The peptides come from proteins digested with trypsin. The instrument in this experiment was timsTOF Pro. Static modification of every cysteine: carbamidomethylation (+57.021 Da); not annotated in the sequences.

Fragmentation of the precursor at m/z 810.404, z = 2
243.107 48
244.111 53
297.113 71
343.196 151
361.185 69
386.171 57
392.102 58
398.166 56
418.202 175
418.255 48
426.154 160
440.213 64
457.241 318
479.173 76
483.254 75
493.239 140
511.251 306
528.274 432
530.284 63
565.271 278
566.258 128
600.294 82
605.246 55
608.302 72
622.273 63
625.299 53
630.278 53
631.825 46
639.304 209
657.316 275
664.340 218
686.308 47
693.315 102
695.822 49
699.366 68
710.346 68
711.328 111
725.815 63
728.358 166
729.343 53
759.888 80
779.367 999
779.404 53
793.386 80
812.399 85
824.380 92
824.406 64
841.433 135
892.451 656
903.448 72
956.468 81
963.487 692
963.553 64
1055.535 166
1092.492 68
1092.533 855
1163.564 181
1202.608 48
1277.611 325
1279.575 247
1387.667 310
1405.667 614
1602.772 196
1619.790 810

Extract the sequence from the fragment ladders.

At charge 2+, a precursor m/z of 810.404 gives a neutral mass of 1618.793 Da.

The y series goes from the C-terminus, and its starting value is water plus a proton (19.018):
y 361.185: +342.167 = tentatively R + W, order unknown
y 418.202: +57.017 = G
y 565.271: +147.069 = F
y 664.340: +99.069 = V
y 779.367: +115.027 = D
y 892.451: +113.084 = L/I
y 963.487: +71.036 = A
y 1092.533: +129.046 = E
y 1163.564: +71.031 = A
y 1277.611: +114.047 = N
y 1405.667: +128.056 = Q
Final y -> MH+: 214.13 = tentatively L/I + T, order unknown

Series: b; read from: N-terminus; start: a proton (1.007):
b 343.196: +342.189 = tentatively R + W, order unknown
b 457.241: +114.045 = N
b 528.274: +71.033 = A
b 657.316: +129.042 = E
b 728.358: +71.042 = A
b 841.433: +113.075 = L/I
b 956.468: +115.035 = D
b 1055.535: +99.067 = V
b 1202.608: +147.073 = F

So far the sequence reads <gap 214.13>QNAEALDVFG<gap 342.167>, with masses in place of the unread parts. I and L are not distinguished.

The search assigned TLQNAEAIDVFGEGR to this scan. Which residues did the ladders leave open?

- TL: calculated 214.132, observed 214.13
- EGR: calculated 342.165, observed 342.167
Whole peptide: calculated 1618.795 Da, measured 1618.793.

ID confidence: confident, 99%
What each peak is:
- 243.107: int QN
- 343.196: b3
- 361.185: y3
- 418.202: y4
- 440.213: b4-NH3
- 457.241: b4
- 511.251: b5-NH3
- 528.274: b5
- 565.271: y5
- 639.304: y12 2+
- 657.316: b6
- 664.340: y6
- 710.346: b7-H2O
- 711.328: b7-NH3
- 728.358: b7
- 759.888: y14 2+
- 779.367: y7
- 824.406: b8-NH3
- 841.433: b8
- 892.451: y8
- 956.468: b9
- 963.487: y9
- 1055.535: b10
- 1092.533: y10
- 1163.564: y11
- 1202.608: b11
- 1277.611: y12
- 1387.667: y13-H2O
- 1405.667: y13
- 1619.790: precursor